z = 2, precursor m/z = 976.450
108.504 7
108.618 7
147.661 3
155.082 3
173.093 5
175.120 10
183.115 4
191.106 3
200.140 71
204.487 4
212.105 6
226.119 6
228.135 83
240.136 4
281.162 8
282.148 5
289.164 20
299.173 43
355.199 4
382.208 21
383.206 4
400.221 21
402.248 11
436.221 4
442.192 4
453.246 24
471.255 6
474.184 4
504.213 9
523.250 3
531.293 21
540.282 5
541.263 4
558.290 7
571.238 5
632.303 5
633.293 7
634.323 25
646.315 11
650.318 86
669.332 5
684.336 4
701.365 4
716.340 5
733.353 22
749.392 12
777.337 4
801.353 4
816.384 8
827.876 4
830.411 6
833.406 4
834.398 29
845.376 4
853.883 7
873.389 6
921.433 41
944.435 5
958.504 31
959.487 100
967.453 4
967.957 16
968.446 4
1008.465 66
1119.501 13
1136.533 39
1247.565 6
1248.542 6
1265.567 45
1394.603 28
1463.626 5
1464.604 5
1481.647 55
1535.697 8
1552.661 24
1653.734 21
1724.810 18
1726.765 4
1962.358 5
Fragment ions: 155.082 = internal-AT-18 | 173.093 = internal-AT | 175.120 = y1 | 200.140 = a2 | 228.135 = b2 | 281.162 = b3-18 | 282.148 = b3-17 | 289.164 = y2 | 299.173 = b3 | 382.208 = b4-18 | 400.221 = b4 | 402.248 = y3 | 453.246 = b5-18 | 471.255 = b5 | 474.184 = internal-SEQ[+0.9840]Q | 531.293 = y4 | 540.282 = b6-18 | 541.263 = b6-17 | 558.290 = b6 | 633.293 = y11^2 | 646.315 = y5 | 669.332 = b7-18 | 733.353 = y6 | 816.384 = b8 | 834.398 = y7 | 853.883 = y16-18^2 | 921.433 = y8 | 944.435 = b9 | 967.453 = prec-18^2 | 1008.465 = y9 | 1119.501 = y10-17 | 1136.533 = y10 | 1247.565 = y11-18 | 1248.542 = y11-17 | 1265.567 = y11 | 1394.603 = y12 | 1463.626 = y13-18 | 1464.604 = y13-17 | 1481.647 = y13 | 1552.661 = y14 | 1653.734 = y15
Call: NIATASEQ[+0.9840]QSSTSDEINR
Conf.: very strong
Explained intensity: 65% | Species: Nitratidesulfovibrio vulgaris | Measured neutral mass: 1950.885 Da | Order not shown by the fragments: N1-I2

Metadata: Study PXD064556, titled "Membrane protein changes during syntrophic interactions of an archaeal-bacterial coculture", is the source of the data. Species listed for the study: Nitratidesulfovibrio vulgaris str. Hildenborough and Methanococcus maripaludis S2. Sample conditions: material: whole cells; medium: CCMA medium, anaerobic, 37 °C; time: stationary phase. Proteins were digested with trypsin. Spectra were recorded on Orbitrap Exploris 480 using HCD fragmentation.